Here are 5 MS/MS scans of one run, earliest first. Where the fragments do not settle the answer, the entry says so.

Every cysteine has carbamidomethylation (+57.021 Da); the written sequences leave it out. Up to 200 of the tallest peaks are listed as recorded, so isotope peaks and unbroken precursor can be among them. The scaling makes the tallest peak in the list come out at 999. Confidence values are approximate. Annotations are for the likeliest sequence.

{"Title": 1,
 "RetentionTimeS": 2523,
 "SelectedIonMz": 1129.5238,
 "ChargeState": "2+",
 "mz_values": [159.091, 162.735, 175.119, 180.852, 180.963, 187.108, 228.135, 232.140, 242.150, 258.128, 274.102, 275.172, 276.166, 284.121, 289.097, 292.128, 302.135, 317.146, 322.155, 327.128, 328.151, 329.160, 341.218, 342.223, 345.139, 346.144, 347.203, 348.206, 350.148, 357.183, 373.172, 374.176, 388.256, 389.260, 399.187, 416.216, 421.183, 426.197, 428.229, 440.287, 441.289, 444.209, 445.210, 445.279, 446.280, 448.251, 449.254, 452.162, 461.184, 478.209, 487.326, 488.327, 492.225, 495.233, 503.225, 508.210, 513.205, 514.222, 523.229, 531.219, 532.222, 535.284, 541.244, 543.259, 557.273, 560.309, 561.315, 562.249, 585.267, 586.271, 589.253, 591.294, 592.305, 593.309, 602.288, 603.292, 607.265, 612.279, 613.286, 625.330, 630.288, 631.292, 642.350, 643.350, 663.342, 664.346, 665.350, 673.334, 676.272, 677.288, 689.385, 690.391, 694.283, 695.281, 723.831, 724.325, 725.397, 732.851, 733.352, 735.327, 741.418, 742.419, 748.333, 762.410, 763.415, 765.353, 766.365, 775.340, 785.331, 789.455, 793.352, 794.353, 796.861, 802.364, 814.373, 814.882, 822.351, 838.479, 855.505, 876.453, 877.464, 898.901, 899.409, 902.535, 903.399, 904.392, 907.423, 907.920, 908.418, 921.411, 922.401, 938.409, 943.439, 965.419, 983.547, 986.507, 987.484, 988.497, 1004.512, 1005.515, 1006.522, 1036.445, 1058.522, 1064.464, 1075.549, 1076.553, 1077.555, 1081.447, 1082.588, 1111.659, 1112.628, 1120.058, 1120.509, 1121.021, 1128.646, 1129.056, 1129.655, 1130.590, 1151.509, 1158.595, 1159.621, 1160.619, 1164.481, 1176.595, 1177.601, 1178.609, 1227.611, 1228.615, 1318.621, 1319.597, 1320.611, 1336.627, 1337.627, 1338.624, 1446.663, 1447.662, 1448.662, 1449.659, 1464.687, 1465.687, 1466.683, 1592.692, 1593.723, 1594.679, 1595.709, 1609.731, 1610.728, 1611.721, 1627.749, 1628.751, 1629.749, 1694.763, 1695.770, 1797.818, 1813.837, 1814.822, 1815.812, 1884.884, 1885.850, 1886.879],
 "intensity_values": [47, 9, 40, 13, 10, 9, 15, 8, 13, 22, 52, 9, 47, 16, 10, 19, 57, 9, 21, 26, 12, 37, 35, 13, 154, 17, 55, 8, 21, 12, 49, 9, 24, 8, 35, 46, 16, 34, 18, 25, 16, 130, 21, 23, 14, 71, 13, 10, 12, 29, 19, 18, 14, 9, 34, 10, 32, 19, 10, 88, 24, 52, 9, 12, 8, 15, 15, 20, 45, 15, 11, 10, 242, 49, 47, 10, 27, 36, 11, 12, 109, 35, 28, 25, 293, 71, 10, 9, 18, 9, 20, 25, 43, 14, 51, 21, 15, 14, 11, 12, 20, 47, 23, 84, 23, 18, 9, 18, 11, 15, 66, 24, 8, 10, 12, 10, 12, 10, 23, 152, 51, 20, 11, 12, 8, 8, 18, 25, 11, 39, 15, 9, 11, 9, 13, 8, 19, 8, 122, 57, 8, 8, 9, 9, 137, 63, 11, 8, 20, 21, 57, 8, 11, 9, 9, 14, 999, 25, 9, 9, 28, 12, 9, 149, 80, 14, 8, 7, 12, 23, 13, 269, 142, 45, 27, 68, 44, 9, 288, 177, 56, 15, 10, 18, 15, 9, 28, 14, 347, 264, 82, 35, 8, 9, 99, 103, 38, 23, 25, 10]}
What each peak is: 175.12 (y1 +R), 276.17 (y2 +T), 347.20 (y3 +A), 448.25 (y4 +T), 535.28 (y5 +S), 592.31 (y6 +G), 663.34 (y7 +A), 762.41 (y8 +V), 876.45 (y9 +N), 1004.51 (y10 +Q), 1075.55 (y11 +A), 1176.60 (y12 +T), 1336.63 (y13 +C), 1464.69 (y14 +Q), 732.85 (y14++), 1627.75 (y15 +Y), 814.37 (y15++), 1813.84 (y16 +W), 907.42 (y16++), 187.11 (b2 +VS), 302.14 (b3 +D), 373.17 (b4 +A), 444.21 (b5 +A), 630.29 (b6 +W), 793.35 (b7 +Y), 921.41 (b8 +Q), 1081.45 (b9 +C), 986.51 (y10-H2O), 987.48 (y10-NH3), 1058.52 (y11-NH3), 1158.60 (y12-H2O), 1318.62 (y13-H2O), 1319.60 (y13-NH3), 1446.66 (y14-H2O), 1447.66 (y14-NH3), 1609.73 (y15-H2O), 1610.73 (y15-NH3), 898.90 (y16-NH3++), 284.12 (b3-H2O), 426.20 (b5-H2O), 612.28 (b6-H2O), 775.34 (b7-H2O), 903.40 (b8-H2O), 1164.48 (b10-H2O), 416.22 (a5), 765.35 (a7), 1120.51 (prec-NH3++), 228.14 (int VAG), 274.10 (int SDA), 289.10 (int QC), 292.13 (int YQ), 317.15 (int AGST), 322.16 (int WY-CO), 329.16 (int AAW), 345.14 (int SDAA), 350.15 (int WY), 452.16 (int YQC), 461.18 (int QCTA), 478.21 (int WYQ), 492.23 (int AAWY), 159.09 (immonium W), 346.14 (int SDAA iso1), 348.21 (y3 iso1), 374.18 (b4 iso1), 445.21 (b5 iso1), 449.25 (y4 iso1), 593.31 (y6 iso1), 613.29 (b6-H2O iso1), 631.29 (b6 iso1), 664.35 (y7 iso1), 665.35 (y7 iso2), 733.35 (y14++ iso1), 763.42 (y8 iso1), 794.35 (b7 iso1), 877.46 (y9 iso1), 899.41 (y16-NH3++ iso1), 907.92 (y16++ iso1), 908.42 (y16++ iso2), 1005.52 (y10 iso1), 1006.52 (y10 iso2), 1076.55 (y11 iso1), 1077.56 (y11 iso2), 1177.60 (y12 iso1), 1178.61 (y12 iso2), 1320.61 (y13-NH3 iso1), 1337.63 (y13 iso1), 1338.62 (y13 iso2), 1448.66 (y14-NH3 iso1), 1449.66 (y14-NH3 iso2), 1465.69 (y14 iso1), 1466.68 (y14 iso2), 1611.72 (y15-NH3 iso1), 1628.75 (y15 iso1), 1629.75 (y15 iso2)
Candidate sequences:
1. VSDAAWYQCTAQNVAGSTATR as its M+1 isotope (prob. 99%)
Modified residues: only the fixed ones
Formula: C94H145N29O34S
Bonds covered: 19 of 20
Source protein: Titin (PSYICH_LOCUS13344, A0A9P0D1M7)
Protein positions: 515-535
Stretches of unproven order: V1-S2

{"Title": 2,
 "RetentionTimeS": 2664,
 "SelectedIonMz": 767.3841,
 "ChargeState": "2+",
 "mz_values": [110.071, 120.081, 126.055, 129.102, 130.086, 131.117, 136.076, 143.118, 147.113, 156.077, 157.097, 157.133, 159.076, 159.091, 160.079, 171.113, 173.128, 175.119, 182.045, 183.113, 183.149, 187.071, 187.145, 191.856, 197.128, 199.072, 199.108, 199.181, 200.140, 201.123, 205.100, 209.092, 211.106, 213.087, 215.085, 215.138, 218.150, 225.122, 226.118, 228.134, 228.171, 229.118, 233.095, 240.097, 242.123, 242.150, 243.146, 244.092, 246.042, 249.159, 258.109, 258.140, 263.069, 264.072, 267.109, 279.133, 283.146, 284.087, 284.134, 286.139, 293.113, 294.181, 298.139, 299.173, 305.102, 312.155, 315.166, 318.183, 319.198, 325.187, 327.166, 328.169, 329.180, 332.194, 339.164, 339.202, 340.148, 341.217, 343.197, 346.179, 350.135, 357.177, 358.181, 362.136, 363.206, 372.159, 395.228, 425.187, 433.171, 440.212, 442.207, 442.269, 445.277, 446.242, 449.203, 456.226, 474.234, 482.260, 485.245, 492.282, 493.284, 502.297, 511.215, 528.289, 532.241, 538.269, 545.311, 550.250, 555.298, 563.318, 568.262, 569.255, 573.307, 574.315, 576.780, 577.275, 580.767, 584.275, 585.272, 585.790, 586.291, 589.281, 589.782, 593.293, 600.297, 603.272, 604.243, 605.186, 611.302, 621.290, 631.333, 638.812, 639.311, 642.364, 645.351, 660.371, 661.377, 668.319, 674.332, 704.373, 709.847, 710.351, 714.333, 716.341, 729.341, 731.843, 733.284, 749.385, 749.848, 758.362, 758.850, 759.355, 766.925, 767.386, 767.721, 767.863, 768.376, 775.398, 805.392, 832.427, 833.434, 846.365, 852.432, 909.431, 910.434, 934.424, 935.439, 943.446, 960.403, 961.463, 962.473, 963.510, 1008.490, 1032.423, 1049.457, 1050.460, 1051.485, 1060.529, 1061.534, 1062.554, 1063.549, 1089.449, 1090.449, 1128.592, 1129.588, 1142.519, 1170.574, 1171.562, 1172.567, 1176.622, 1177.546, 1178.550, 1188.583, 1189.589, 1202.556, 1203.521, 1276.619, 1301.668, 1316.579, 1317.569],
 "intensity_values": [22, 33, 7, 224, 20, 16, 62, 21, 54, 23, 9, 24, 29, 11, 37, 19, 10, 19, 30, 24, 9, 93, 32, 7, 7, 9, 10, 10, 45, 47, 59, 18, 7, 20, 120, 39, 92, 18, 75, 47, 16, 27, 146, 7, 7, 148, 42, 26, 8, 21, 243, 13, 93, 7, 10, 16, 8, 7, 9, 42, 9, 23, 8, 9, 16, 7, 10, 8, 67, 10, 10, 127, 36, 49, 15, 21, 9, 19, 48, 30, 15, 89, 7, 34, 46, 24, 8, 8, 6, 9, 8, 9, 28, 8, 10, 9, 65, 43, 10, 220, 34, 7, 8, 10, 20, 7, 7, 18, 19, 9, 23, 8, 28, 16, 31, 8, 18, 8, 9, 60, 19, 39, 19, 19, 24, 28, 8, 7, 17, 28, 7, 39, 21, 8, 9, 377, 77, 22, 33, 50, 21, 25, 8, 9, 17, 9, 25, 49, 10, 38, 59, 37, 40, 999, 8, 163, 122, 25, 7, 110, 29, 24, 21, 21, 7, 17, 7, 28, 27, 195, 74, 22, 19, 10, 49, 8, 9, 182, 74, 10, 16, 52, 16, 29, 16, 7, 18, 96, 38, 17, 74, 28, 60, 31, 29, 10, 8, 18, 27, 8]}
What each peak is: 147.11 (y1 +K), 294.18 (y2 +F), 395.23 (y3 +T), 492.28 (y4 +P), 563.32 (y5 +A), 660.37 (y6 +P), 775.40 (y7 +D), 832.43 (y8 +G), 961.46 (y9 +E), 1060.53 (y10 +V), 1188.58 (y11 +Q), 1301.67 (y12 +I), 233.10 (b2 +MT), 346.18 (b3 +I), 474.23 (b4 +Q), 573.31 (b5 +V), 129.10 (y1-H2O), 130.09 (y1-NH3), 545.31 (y5-H2O), 642.36 (y6-H2O), 943.45 (y9-H2O), 1170.57 (y11-H2O), 1171.56 (y11-NH3), 585.79 (y11-H2O++), 215.09 (b2-H2O), 328.17 (b3-H2O), 456.23 (b4-H2O), 555.30 (b5-H2O), 205.10 (a2), 318.18 (a3), 446.24 (a4), 767.39 (prec++), 159.08 (int EG-CO), 171.11 (int PT-CO), 187.07 (int EG), 187.15 (int TI-CO), 197.13 (int TI-H2O), 199.11 (int PT), 200.14 (int QV-CO), 201.12 (int VE-CO), 211.11 (int VE-H2O), 213.09 (int DP), 215.14 (int TI), 228.13 (int QV), 229.12 (int VE), 242.15 (int IQ), 286.14 (int VEG), 325.19 (int TIQ-H2O), 339.16 (int QVE-H2O), 341.22 (int IQV), 343.20 (int TIQ), 357.18 (int QVE), 442.27 (int TIQV), 120.08 (immonium F), 358.18 (int QVE iso1), 493.28 (y4 iso1), 574.32 (b5 iso1), 586.29 (y11-H2O++ iso1), 661.38 (y6 iso1), 833.43 (y8 iso1), 962.47 (y9 iso1), 1061.53 (y10 iso1), 1172.57 (y11-NH3 iso1), 1189.59 (y11 iso1)
Candidate sequences:
1. MTIQVEGDPAPTFK (prob. 99%)
Modified residues: none
Formula: C68H108N16O22S
Precursor error: -0.5 ppm
Bonds covered: 12 of 13
Source protein: non-specific serine/threonine protein kinase (PSYICH_LOCUS4557, A0A9P0CR31)
Protein positions: 1481-1494
Peptide ends: one end was not made by the enzyme
Stretches of unproven order: M1-T2

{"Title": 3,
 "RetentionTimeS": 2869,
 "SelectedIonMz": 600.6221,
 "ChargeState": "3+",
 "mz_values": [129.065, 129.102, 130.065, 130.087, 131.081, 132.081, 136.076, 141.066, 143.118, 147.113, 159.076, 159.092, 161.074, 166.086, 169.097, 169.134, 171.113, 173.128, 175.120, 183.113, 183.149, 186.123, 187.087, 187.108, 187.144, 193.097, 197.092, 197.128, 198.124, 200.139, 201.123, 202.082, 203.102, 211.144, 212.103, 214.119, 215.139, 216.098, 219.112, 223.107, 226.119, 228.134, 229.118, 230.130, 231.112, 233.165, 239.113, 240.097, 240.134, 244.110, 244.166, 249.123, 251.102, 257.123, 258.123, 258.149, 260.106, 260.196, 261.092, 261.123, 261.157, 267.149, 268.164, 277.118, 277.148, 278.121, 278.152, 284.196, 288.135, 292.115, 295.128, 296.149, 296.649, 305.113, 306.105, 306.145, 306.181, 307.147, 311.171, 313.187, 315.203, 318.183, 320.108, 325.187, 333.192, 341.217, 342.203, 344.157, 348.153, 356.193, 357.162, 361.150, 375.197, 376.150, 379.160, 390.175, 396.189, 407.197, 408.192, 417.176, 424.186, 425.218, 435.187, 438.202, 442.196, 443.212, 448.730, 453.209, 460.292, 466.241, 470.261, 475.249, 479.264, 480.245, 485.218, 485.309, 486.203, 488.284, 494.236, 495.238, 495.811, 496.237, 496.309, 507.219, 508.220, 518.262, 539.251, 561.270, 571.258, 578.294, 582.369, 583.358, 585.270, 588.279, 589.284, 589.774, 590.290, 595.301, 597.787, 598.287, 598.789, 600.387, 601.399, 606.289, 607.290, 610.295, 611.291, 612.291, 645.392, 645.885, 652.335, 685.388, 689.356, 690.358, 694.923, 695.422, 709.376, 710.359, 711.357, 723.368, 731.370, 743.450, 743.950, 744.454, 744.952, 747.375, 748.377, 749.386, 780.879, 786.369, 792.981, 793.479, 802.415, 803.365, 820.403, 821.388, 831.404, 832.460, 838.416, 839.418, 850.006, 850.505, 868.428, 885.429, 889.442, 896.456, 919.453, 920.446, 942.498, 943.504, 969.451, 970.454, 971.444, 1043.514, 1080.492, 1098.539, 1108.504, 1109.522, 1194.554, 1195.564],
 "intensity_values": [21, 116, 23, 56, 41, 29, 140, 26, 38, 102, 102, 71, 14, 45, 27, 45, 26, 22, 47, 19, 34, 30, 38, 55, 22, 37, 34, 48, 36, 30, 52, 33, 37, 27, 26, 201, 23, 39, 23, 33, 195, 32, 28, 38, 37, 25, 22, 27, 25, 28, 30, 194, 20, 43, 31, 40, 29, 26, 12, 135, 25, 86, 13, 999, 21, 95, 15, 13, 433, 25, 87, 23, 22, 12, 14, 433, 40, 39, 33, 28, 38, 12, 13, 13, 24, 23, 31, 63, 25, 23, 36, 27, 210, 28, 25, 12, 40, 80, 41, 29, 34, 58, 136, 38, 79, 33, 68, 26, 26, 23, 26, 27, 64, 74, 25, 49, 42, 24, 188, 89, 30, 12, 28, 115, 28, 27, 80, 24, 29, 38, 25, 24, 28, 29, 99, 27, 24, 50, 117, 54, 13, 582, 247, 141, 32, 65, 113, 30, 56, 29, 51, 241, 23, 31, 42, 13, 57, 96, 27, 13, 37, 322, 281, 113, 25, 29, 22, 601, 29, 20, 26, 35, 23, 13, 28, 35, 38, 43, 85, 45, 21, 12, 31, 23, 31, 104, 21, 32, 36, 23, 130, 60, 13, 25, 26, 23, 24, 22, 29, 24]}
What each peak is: 147.11 (y1 +K), 480.25 (y4 +GFQ[Deamidated]), 611.29 (y5 +M), 306.15 (y5++), 710.36 (y6 +V), 838.42 (y7 +Q), 969.45 (y8 +M), 1194.55 (y10 +PQ), 597.79 (y10++), 251.10 (b2 +YS), 379.16 (b3 +Q), 507.22 (b4 +Q), 606.29 (b5 +V), 831.40 (b7 +PQ), 129.10 (y1-H2O), 130.09 (y1-NH3), 821.39 (y7-NH3), 1080.49 (y9-NH3), 361.15 (b3-H2O), 588.28 (b5-H2O), 223.11 (a2), 578.29 (a5), 325.19 (int QVP), 344.16 (int SQQ), 356.19 (int QQV), 357.16 (int PQM), 485.22 (int PQMQ), 136.08 (immonium Y), 508.22 (b4 iso1), 598.29 (y10++ iso1), 598.79 (y10++ iso2), 607.29 (b5 iso1), 612.29 (y5 iso1), 711.36 (y6 iso1), 839.42 (y7 iso1), 970.45 (y8 iso1), 1195.56 (y10 iso1)
Candidate sequences:
1. YSQQVPQMQVMGFQ[Deamidated]K (prob. 90%)
2. YSQQVPQMQ[Deamidated]VMGFQK (prob. 5%)
The fragments leave the site open.
Modified residues: deamidation on Q14
Formula: C79H122N20O24S2
Precursor error: +3.5 ppm
Bonds covered: 10 of 14
Source protein: Uncharacterized protein (PSYICH_LOCUS1754, A0A9P0CJC7)
Protein positions: 279-293
Stretches of unproven order: Y1-S2, P6-Q7, G12-Q14

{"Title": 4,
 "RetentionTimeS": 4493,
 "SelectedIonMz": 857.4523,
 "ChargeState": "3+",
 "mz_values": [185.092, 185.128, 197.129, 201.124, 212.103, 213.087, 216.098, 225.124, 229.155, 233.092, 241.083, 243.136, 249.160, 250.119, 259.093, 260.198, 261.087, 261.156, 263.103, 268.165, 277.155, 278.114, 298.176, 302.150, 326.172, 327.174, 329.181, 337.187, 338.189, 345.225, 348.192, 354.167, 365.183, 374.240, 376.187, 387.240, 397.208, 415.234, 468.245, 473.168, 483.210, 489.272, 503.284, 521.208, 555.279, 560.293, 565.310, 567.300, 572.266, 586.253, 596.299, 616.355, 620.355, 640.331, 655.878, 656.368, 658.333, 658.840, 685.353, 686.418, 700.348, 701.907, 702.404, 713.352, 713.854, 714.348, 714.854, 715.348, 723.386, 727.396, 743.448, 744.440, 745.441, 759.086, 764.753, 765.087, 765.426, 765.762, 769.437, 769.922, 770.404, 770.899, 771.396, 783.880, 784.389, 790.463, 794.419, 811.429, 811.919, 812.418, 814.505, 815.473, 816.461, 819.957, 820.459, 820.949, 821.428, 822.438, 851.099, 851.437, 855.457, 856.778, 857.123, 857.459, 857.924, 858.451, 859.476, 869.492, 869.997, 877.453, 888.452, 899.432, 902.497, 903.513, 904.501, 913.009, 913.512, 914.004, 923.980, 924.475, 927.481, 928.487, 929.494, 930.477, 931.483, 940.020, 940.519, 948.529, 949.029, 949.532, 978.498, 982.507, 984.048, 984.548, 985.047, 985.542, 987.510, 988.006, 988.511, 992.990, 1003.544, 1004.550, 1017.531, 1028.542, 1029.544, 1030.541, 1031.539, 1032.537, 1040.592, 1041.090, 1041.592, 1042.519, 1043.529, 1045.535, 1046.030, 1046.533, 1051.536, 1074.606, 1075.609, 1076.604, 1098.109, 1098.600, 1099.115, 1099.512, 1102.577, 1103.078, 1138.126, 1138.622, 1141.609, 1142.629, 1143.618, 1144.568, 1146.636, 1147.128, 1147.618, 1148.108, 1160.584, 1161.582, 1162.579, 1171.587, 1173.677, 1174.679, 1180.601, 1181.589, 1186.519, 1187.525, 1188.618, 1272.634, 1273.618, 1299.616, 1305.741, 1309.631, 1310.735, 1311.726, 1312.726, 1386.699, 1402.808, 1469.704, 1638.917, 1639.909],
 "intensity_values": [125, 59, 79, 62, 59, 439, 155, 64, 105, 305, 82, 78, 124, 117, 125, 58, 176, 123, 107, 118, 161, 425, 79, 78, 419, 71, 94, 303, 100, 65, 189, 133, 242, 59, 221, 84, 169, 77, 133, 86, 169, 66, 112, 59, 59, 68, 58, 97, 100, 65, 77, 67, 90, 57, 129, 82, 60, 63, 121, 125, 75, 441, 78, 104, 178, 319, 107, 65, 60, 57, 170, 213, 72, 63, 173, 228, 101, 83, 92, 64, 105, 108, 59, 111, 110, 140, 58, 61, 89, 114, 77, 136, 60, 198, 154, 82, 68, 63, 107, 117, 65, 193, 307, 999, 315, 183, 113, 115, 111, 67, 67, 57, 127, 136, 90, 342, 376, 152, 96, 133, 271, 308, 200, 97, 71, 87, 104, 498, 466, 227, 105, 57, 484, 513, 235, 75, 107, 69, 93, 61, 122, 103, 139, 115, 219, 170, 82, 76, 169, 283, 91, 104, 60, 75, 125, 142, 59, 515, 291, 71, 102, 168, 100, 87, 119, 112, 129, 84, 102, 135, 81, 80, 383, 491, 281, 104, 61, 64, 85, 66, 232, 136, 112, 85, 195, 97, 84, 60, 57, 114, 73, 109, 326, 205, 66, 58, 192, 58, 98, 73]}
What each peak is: 620.36 (y5), 790.46 (y7 +GL), 1074.61 (y10 +GNL), 1173.68 (y11 +V), 1310.74 (y12 +H), 655.88 (y12++), 769.44 (y14++ +NI), 1638.92 (y15 +T), 819.96 (y15++), 869.49 (y16++ +V), 913.01 (y17++ +S), 948.53 (y18++ +A), 984.05 (y19++ +A), 1040.59 (y20++ +L), 1098.11 (y21++ +D), 1146.64 (y22++ +P), 764.75 (y22+++), 278.11 (b2 +YN), 904.50 (y17-NH3++), 940.02 (y18-NH3++), 1138.13 (y22-NH3++), 261.09 (b2-NH3), 473.17 (b4-NH3), 586.25 (b5-NH3), 250.12 (a2), 857.12 (prec+++), 326.17 (int PDL), 329.18 (int TNI), 397.21 (int PDLA), 468.25 (int PDLAA), 555.28 (int PDLAAS), 327.17 (int PDL iso1), 765.09 (y22+++ iso1), 765.43 (y22+++ iso2), 765.76 (y22+++ iso3), 820.46 (y15++ iso1), 857.46 (prec+++ iso1), 870.00 (y16++ iso1), 913.51 (y17++ iso1), 940.52 (y18-NH3++ iso1), 949.03 (y18++ iso1), 949.53 (y18++ iso2), 984.55 (y19++ iso1), 985.05 (y19++ iso2), 985.54 (y19++ iso3), 1041.09 (y20++ iso1), 1041.59 (y20++ iso2), 1075.61 (y10 iso1), 1076.60 (y10 iso2), 1138.62 (y22-NH3++ iso1), 1174.68 (y11 iso1), 1639.91 (y15 iso1)
Candidate sequences:
1. YNPDLAASVTNIHVGNLGLGQLFR as its M+1 isotope (prob. 95%)
Modified residues: none
Formula: C115H181N33O34
Bonds covered: 14 of 23
Source protein: Sedoheptulokinase (PSYICH_LOCUS11606, A0A9P0GIG4)
Protein positions: 372-395
Stretches of unproven order: Y1-N2, N11-I12, G15-L17, G18-L19, G20-R24

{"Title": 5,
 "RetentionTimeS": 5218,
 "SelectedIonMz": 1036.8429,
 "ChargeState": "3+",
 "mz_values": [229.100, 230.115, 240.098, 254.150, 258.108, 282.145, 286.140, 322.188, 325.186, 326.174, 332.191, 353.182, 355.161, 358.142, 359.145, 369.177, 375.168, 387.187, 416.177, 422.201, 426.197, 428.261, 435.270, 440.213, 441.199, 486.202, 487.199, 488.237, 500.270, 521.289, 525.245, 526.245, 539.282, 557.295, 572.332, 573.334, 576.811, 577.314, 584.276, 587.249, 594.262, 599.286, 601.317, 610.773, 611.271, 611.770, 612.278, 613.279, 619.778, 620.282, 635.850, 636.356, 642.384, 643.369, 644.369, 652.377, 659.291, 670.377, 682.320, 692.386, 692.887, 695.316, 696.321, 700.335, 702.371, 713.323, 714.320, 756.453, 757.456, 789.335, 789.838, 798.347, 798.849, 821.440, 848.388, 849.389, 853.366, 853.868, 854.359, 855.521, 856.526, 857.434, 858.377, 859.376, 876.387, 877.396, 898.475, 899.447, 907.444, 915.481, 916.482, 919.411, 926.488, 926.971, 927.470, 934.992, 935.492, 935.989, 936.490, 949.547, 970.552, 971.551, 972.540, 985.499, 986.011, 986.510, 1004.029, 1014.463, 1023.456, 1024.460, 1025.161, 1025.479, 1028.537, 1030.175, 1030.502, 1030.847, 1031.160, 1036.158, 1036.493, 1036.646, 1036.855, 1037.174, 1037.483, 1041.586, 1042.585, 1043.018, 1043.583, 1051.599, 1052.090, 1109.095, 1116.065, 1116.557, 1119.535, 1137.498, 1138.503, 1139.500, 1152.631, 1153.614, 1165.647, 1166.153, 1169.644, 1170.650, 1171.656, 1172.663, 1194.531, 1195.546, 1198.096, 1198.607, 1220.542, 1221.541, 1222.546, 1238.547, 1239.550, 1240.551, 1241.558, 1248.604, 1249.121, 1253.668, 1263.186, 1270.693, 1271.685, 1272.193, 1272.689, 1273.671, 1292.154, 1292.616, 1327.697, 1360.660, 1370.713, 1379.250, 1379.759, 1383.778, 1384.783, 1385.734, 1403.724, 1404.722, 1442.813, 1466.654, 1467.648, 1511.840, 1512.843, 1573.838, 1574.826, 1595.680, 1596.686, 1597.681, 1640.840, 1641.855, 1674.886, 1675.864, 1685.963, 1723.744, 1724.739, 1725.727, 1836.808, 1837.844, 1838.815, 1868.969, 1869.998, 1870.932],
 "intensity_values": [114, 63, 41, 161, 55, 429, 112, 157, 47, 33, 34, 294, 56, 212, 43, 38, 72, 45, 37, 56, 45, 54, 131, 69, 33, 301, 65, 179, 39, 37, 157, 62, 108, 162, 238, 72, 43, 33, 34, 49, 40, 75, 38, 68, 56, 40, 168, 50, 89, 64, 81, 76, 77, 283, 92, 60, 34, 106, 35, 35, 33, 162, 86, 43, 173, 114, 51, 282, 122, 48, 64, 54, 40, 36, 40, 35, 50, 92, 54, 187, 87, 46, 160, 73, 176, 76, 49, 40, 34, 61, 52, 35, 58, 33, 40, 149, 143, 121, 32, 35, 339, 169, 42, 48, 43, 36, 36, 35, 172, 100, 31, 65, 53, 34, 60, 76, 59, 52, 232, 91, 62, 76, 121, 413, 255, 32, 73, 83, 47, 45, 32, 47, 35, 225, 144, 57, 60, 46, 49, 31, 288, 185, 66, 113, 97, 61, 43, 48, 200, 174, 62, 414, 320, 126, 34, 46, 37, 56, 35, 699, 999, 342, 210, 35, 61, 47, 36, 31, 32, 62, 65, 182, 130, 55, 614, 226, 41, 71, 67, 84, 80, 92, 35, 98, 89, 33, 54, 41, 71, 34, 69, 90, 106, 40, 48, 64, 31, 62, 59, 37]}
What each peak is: 322.19 (y2 +FR), 435.27 (y3 +L), 572.33 (y4 +H), 643.37 (y5 +A), 756.45 (y6 +L), 855.52 (y7 +V), 428.26 (y7++), 970.55 (y8 +D), 1041.59 (y9 +A), 1169.64 (y10 +Q), 1270.69 (y11 +T), 635.85 (y11++), 1383.78 (y12 +I), 692.39 (y12++), 1511.84 (y13 +Q), 1868.97 (y16 +PME), 934.99 (y16++), 1043.02 (y18++ +N[Deamidated]T), 1198.10 (y20++ +YF), 1360.66 (y23++ +HST), 907.44 (y23+++), 576.81 (y10-NH3++), 1253.67 (y11-NH3), 612.28 (b10-NH3++), 1025.48 (b17-H2O++), 1036.86 (prec+++), 286.14 (int ADV), 358.14 (int PME), 416.18 (int TQAD), 486.20 (int PMEQ), 599.29 (int PMEQI), 700.34 (int PMEQIT), 359.15 (int PME iso1), 573.33 (y4 iso1), 577.31 (y10-NH3++ iso1), 636.36 (y11++ iso1), 644.37 (y5 iso1), 692.89 (y12++ iso1), 757.46 (y6 iso1), 856.53 (y7 iso1), 935.49 (y16++ iso1), 935.99 (y16++ iso2), 936.49 (y16++ iso3), 971.55 (y8 iso1), 1042.59 (y9 iso1), 1043.58 (y9 iso2), 1170.65 (y10 iso1), 1171.66 (y10 iso2), 1198.61 (y20++ iso1), 1271.69 (y11 iso1), 1272.69 (y11 iso2), 1384.78 (y12 iso1), 1512.84 (y13 iso1)
Candidate sequences:
1. LFQHSTYFN[Deamidated]TPMEQITQADVLAHLFR (prob. 80%)

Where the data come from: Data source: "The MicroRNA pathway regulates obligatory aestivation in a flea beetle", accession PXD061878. Source organism: Psylliodes chrysocephalus. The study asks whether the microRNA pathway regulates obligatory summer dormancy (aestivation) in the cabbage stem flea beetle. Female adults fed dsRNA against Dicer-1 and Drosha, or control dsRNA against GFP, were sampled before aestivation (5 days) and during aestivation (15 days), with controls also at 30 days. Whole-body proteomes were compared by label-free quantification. The sample: material: whole body, adult females (pool of 4). Cleavage enzyme: trypsin. The mass spectrometer used was Q Exactive, with HCD as the fragmentation method.